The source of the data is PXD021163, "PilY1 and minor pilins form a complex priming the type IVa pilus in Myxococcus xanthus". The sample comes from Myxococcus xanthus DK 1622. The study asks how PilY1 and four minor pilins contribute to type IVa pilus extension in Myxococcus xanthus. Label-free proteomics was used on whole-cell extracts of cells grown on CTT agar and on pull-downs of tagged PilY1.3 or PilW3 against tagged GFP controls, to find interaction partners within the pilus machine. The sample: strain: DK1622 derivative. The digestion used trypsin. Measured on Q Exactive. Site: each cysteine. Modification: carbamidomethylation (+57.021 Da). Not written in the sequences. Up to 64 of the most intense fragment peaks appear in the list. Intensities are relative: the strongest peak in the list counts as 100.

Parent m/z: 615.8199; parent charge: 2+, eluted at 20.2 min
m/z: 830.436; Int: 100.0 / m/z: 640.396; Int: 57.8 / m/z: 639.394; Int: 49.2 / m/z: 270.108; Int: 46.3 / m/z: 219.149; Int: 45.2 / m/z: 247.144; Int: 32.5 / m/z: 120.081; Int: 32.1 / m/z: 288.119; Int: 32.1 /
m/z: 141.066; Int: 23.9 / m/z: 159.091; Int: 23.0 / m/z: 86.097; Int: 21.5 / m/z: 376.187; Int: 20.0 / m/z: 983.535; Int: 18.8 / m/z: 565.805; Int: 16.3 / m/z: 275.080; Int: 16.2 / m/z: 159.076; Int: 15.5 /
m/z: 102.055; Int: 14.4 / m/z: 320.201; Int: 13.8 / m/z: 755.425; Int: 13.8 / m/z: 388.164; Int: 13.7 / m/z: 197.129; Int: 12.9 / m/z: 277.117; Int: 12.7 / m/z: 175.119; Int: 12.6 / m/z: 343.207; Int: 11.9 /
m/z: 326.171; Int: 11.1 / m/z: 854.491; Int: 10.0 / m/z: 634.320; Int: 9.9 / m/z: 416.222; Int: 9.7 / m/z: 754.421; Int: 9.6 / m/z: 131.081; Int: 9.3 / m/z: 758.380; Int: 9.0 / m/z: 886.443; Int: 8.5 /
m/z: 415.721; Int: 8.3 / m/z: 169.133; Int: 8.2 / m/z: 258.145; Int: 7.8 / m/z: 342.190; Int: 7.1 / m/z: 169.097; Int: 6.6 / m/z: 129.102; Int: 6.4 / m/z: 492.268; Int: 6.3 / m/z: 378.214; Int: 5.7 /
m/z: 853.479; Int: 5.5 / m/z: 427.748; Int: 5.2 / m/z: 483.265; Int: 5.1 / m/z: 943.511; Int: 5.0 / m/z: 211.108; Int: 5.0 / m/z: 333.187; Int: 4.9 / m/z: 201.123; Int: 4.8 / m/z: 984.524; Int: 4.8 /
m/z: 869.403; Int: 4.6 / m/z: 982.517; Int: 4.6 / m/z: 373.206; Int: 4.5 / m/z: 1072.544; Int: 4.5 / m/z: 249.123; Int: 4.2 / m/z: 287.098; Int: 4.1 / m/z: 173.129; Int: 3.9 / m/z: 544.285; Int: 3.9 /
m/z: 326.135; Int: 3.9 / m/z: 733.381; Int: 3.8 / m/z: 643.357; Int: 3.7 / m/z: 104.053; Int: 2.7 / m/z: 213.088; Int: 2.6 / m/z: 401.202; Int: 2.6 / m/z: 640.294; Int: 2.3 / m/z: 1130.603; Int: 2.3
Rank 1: GTEIPVTAEGTR
How sure: confident, 99%
Lower-ranked matches: none in contention
Error: +0.1 ppm | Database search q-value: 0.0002
Peaks accounted for: 175.119 = y1, 333.187 = y3, 634.320 = y6, 733.381 = y7, 830.436 = y8, 415.721 = y8^2, 943.511 = y9, 159.076 = b2, 288.119 = b3, 401.202 = b4, 141.066 = b2-H2O, 270.108 = b3-H2O, 131.081 = a2, 373.206 = a4, 86.097 = L/I immonium, 102.055 = E immonium